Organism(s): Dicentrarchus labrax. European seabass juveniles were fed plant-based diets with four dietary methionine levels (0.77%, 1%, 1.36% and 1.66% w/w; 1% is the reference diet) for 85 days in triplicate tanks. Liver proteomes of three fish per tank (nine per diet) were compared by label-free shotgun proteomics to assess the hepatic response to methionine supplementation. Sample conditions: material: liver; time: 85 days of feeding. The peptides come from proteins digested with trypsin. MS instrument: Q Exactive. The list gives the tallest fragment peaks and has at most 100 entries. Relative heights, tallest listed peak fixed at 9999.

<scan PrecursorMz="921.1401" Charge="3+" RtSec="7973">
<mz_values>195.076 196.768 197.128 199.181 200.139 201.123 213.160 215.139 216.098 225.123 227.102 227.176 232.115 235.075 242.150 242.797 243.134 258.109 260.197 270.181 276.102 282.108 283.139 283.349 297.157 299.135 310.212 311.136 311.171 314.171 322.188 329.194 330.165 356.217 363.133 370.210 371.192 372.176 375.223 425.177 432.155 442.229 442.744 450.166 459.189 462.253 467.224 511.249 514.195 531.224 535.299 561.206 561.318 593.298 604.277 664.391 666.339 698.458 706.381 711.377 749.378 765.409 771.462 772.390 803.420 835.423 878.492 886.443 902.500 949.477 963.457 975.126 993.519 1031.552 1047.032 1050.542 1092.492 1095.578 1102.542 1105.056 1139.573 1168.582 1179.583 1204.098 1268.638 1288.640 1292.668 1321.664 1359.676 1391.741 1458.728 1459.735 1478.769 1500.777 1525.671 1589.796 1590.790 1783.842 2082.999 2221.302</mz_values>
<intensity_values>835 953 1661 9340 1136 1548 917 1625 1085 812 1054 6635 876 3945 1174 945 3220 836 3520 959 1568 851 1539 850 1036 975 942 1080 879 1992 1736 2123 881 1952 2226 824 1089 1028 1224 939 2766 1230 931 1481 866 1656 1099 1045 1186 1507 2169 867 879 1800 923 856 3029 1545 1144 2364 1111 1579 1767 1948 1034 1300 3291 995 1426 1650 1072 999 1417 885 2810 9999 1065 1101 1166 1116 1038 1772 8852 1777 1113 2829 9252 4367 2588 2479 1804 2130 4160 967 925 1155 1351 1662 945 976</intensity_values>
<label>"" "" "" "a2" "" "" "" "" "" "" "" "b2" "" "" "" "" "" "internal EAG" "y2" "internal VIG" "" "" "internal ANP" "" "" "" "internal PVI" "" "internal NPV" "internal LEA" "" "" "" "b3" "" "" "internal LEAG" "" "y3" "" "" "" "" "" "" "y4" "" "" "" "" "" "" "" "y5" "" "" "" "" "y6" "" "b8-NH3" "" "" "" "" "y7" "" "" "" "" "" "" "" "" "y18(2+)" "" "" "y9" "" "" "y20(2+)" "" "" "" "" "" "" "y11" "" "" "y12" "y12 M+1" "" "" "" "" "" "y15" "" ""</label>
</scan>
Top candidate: ILEAGANPVIGHMHPEIFEIMSDIK [confident, 99%]
Modifications: none; Precursor mass error: +0.2 ppm; Backbone bonds with an ion: 14 of 24; Neutral mass: 2760.398 Da; Stretches of unproven order: A4-G5, A6-N7, P8-I10, G11-M13, P15-E16, I17-F18, I24-K25